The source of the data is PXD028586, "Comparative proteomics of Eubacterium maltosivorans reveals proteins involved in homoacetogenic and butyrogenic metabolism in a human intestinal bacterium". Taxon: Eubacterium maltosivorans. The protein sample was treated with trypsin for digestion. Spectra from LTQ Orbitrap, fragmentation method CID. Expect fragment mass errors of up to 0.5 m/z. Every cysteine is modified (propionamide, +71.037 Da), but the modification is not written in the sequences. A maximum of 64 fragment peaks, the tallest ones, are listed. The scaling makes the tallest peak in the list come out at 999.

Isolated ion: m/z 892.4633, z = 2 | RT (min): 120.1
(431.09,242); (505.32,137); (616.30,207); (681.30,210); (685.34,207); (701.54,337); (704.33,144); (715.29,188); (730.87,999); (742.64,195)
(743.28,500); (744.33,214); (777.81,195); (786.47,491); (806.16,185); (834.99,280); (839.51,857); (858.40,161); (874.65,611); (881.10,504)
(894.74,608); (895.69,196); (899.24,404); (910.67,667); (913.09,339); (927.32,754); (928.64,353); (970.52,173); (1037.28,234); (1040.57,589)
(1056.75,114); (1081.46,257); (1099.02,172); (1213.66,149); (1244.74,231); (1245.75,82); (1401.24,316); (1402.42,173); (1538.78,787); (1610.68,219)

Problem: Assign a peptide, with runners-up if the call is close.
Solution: LVVAGMGDALATYFEAR
Confidence: 99%

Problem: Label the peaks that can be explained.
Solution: 505.32: y_4-NH3, 685.34: y_5, 701.54: y_13 2+, 715.29: a_8, 743.28: b_8, 744.33: b_8 isotope, 786.47: y_6 or y_15 2+, 927.32: b_10, 970.52: y_8, 1081.46: b_12-H2O, 1213.66: y_11, 1244.74: b_13-H2O, 1245.75: b_13-H2O isotope, 1538.78: b_15

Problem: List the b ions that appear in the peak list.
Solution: b8, b10 and b15.